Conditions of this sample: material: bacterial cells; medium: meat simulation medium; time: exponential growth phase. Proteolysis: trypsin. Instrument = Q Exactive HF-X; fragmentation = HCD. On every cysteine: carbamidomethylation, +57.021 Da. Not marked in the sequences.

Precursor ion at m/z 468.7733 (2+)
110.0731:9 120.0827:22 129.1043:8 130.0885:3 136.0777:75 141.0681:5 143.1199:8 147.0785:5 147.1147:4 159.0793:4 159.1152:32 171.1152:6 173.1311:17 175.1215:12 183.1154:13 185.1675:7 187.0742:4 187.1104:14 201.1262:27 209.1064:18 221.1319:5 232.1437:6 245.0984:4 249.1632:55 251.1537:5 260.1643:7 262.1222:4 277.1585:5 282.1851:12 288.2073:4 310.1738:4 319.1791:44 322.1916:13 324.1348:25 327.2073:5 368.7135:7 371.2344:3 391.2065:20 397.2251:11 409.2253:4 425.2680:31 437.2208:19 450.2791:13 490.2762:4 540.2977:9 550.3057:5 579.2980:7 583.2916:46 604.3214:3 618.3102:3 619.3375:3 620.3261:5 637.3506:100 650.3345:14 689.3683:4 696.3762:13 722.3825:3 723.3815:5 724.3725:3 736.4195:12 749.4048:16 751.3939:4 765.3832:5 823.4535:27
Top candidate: ISVPDHIR
Assignment confidence: high, 99%
Could also be: none found
Formula: C41H69N13O12
Monoisotopic mass: 935.5189 Da
Backbone bonds with an ion: 7 of 7
Species: Carnobacterium divergens
Neutral mass: 935.532 Da
Order taken from the database: none
Annotation:
y5	637.35
y5^2+	319.18
y3	425.27
b2	201.13
y7	823.45
a2	173.13
b2-H2O	183.12
b3-H2O	282.19
y6	736.42
y1	175.12
H immonium	110.07
y4	540.30
y6^2+	368.71
y5-NH3	620.33
y2	288.21
y5-H2O^2+	310.17
y5-H2O	619.34
Looks chimeric with: ADFNVPM(ox)K (2+), giving y1 147.11, b2 187.07, y3 391.21, y4 490.28, y5 604.32, y6 751.39